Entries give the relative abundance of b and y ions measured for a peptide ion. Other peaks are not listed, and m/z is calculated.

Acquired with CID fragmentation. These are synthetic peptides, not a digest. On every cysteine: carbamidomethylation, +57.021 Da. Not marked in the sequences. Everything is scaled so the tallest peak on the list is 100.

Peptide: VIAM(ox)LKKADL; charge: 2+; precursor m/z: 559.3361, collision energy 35
213.160   11 b2+
247.129   3 y2+
284.197   4 b3+
318.166   2 y3+
344.224   2 y6++
400.757   7 b7++
417.741   7 y7++
431.232   6 b4+
436.275   8 b8++
446.261   17 y4+
453.260   56 y8++
493.789   100 b9++
509.802   23 y9++
544.316   7 b5+
574.356   12 y5+
672.411   3 b6+
687.440   11 y6+
800.506   8 b7+
834.475   6 y7+
871.543   7 b8+
905.512   33 y8+
986.570   10 b9+

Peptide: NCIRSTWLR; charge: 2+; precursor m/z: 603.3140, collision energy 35
175.119   21 y1+
272.637   8 b4++
275.081   27 b2+
288.203   13 y2+
316.153   12 b5++
366.677   2 b6++
388.165   17 b3+
409.735   5 y6++
459.716   6 b7++
466.277   29 y7++
474.282   27 y3+
516.258   12 b8++
544.266   29 b4+
546.293   20 y8++
575.330   51 y4+
631.298   7 b5+
662.362   72 y5+
732.346   20 b6+
818.463   5 y6+
918.425   49 b7+
931.547   3 y7+
1031.509   100 b8+

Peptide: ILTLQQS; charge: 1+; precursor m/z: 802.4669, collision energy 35
234.108   2 y2+
328.223   11 b3+
362.167   22 y3+
441.307   9 b4+
475.251   11 y4+
569.366   66 b5+
576.299   31 y5+
689.383   4 y6+
697.424   100 b6+

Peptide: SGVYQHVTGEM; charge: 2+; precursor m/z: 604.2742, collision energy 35
244.129   10 b3+
279.101   2 y2+
336.122   7 y3+
407.193   5 b4+
437.170   17 y4+
465.227   6 b9++
482.713   11 y8++
529.749   100 b10++
532.247   18 y9++
535.251   9 b5+
536.238   8 y5+
560.758   9 y10++
672.310   6 b6+
673.297   21 y6+
771.378   35 b7+
801.356   14 y7+
872.426   54 b8+
929.448   14 b9+
964.419   37 y8+
1058.490   50 b10+
1063.488   2 y9+

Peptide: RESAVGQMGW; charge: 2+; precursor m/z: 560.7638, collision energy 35
205.097   26 y1+
262.119   38 y2+
286.151   3 b2+
364.688   1 b7++
373.183   5 b3+
393.159   48 y3+
430.208   4 b8++
444.220   20 b4+
458.719   11 b9++
521.218   6 y4+
543.289   100 b5+
578.239   37 y5+
600.310   8 b6+
677.308   15 y6+
728.369   63 b7+
748.345   3 y7+
835.377   3 y8+
859.409   61 b8+
916.431   50 b9+

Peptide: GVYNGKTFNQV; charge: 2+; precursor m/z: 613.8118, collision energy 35
246.145   6 y2+
320.160   11 b3+
360.188   13 y3+
434.203   8 b4+
454.235   1 y8++
491.225   28 b5+
507.256   9 y4+
535.767   100 y9++
555.272   62 b10++
585.301   42 y10++
619.320   4 b6+
720.367   10 b7+
736.399   29 y6+
793.420   31 y7+
867.436   22 b8+
907.463   29 y8+
981.479   17 b9+
1070.526   10 y9+
1109.537   3 b10+

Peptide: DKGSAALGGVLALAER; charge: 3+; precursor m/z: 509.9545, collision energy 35
175.119   7 y1+
244.129   3 b2+
244.645   2 y4++
280.164   3 y5++
304.162   66 y2+
322.174   1 b7++
336.706   30 y6++
350.685   2 b8++
375.199   96 y3+
379.196   6 b9++
386.240   4 y7++
388.183   1 b4+
414.751   32 y8++
428.730   57 b10++
443.261   5 y9++
459.220   2 b5+
485.272   100 b11++
488.283   93 y4+
499.803   5 y10++
520.790   25 b12++
530.257   11 b6+
535.322   1 y11++
559.320   93 y5+
570.840   3 y12++
577.332   60 b13++
612.851   83 b14++
614.356   2 y13++
642.867   2 y14++
643.341   12 b7+
672.404   56 y6+
677.372   25 b15++
700.362   5 b8+
706.915   1 y15++
757.384   14 b9+
771.472   2 y7+
828.494   3 y8+
856.452   30 b10+
885.515   3 y9+
969.536   4 b11+
1040.573   6 b12+

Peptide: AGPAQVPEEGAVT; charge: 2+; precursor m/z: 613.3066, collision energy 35
219.134   5 y2+
347.193   2 y4+
425.214   18 b5+
476.235   5 y5+
524.283   92 b6+
605.278   41 y6+
702.330   100 y7+
750.378   5 b8+
801.399   25 y8+
879.421   8 b9+
929.457   3 y9+
936.442   3 b10+
1007.479   51 b11+
1106.548   8 b12+

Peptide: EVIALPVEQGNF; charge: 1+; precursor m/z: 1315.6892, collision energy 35
413.239   2 b4+
465.209   2 y4+
526.324   3 b5+
594.252   3 y5+
623.376   1 b6+
722.445   4 b7+
790.373   100 y7+
851.487   5 b8+
903.457   21 y8+
974.494   12 y9+
979.546   9 b9+
1036.567   6 b10+
1087.578   8 y10+
1150.610   9 b11+